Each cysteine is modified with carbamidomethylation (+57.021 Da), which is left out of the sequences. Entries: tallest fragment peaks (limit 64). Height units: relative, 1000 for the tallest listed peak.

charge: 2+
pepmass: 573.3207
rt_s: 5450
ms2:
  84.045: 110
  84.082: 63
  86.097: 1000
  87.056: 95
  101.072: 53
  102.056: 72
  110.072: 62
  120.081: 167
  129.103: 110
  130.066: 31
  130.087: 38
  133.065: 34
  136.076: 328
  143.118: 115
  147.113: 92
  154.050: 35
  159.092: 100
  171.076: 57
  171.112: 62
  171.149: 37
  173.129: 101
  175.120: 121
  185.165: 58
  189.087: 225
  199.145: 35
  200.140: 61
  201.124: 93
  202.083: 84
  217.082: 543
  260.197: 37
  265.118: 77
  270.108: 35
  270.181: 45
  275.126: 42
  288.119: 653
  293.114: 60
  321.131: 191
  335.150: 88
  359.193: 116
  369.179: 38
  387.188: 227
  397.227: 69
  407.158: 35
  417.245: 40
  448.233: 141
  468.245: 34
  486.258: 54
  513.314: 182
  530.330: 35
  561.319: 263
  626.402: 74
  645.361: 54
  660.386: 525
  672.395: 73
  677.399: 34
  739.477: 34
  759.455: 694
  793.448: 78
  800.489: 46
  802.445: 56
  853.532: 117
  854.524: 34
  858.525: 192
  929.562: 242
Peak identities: y1 +R = 175.120 | y2 +C = 335.150 | y3 +L = 448.233 | y4 +L = 561.319 | y5 +V = 660.386 | y6 +V = 759.455 | y7 +V = 858.525 | y8 +A = 929.562 | b2 +SE = 217.082 | b3 +A = 288.119 | b4 +V = 387.188 | b5 +V = 486.258 | b3-H2O = 270.108 | b4-H2O = 369.179 | b5-H2O = 468.245 | a2 = 189.087 | a4 = 359.193 | int AV-CO = 143.118 | int AV = 171.112 | int VV-CO = 171.149 | int VV = 199.145 | int AVV = 270.181 | imm. E-H2O = 84.045 | imm. L/I = 86.097 | imm. E = 102.056
Putative peptide: SEAVVVLLCR - firm, 99%
PTMs: only the fixed ones
Elemental formula: C49H88N14O15S
Calculated monoisotopic mass: 1144.6274 Da
Mass error: -0.5 ppm
Intensity explained: 65%
Bond coverage: 8 of 9
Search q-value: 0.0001
Protein match: ATP-dependent helicase NAM7 (NAM7, P30771)
Residues: 140-149
Protein's organism: Saccharomyces cerevisiae
Observed mass: 1144.627 Da
Order not fixed by the main ion series: S1-E2

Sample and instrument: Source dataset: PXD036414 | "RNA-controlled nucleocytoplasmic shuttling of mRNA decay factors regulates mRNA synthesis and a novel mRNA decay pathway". Sample species: Saccharomyces cerevisiae. Recorded for this sample: treatment: anti-FLAG pull-down (bait Xrn1-FLAG); extract: SDS-PAGE in-gel tryptic digest. Proteins were proteolysed with trypsin. Measured on Q Exactive (HCD).